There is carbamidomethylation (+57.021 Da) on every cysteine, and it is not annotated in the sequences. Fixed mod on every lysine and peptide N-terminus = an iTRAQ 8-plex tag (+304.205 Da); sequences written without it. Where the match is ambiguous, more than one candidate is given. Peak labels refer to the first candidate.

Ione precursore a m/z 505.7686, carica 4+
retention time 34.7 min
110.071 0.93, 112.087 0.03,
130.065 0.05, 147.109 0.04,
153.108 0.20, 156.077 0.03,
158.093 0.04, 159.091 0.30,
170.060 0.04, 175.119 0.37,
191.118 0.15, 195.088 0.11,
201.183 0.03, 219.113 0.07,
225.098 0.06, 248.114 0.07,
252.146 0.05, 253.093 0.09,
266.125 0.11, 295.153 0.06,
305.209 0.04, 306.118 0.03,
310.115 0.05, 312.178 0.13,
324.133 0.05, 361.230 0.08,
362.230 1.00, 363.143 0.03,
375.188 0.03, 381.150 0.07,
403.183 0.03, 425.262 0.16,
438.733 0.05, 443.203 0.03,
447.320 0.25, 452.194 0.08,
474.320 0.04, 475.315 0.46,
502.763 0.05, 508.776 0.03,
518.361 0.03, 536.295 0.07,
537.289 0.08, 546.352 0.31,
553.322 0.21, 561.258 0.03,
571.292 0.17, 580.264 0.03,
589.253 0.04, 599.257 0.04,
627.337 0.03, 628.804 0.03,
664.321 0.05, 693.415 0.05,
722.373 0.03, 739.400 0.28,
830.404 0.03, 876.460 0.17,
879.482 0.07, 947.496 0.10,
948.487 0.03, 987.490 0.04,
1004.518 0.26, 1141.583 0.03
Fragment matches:
* 175.119 = y1
* 312.178 = y2
* 425.262 = y3
* 553.322 = y4
* 739.400 = y5
* 876.460 = y6
* 438.733 = y6++
* 947.496 = y7
* 1004.518 = y8
* 502.763 = y8++
* 1141.583 = y9
* 571.292 = y9++
* 628.804 = y10++
* 664.321 = y11++
* 362.230 = b1
* 475.315 = b2
* 546.352 = b3
* 879.482 = b6
* 508.776 = b7++
* 537.289 = b8++
* 158.093 = y1-NH3
* 295.153 = y2-NH3
* 536.295 = y4-NH3
* 722.373 = y5-NH3
* 987.490 = y8-NH3
* 447.320 = a2
* 518.361 = a3
* 191.118 = internal-AF-CO
* 195.088 = internal-HG
* 219.113 = internal-AF
* 225.098 = internal-DH-CO
* 253.093 = internal-DH
* 266.125 = internal-HGA
* 310.115 = internal-DHG
* 324.133 = internal-ADH
* 381.150 = internal-ADHG
* 403.183 = internal-HGAH
* 110.071 = imm H
* 112.087 = imm R-NH3
* 159.091 = imm W
Possible sequences:
1. GIAFADHGAHWQLHR (prob. 0.99)
Explained intensity: 85%
Bond coverage: 14 of 14
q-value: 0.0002
Residues the ladder does not order: none

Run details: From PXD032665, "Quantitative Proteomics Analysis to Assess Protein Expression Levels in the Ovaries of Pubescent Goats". The sample originates from Capra hircus. Sample conditions: strain: Anhui white goat; material: ovary; itraq mix: prepubertal and pubertal ovaries. The digestion used trypsin. The spectra were recorded on Q Exactive HF.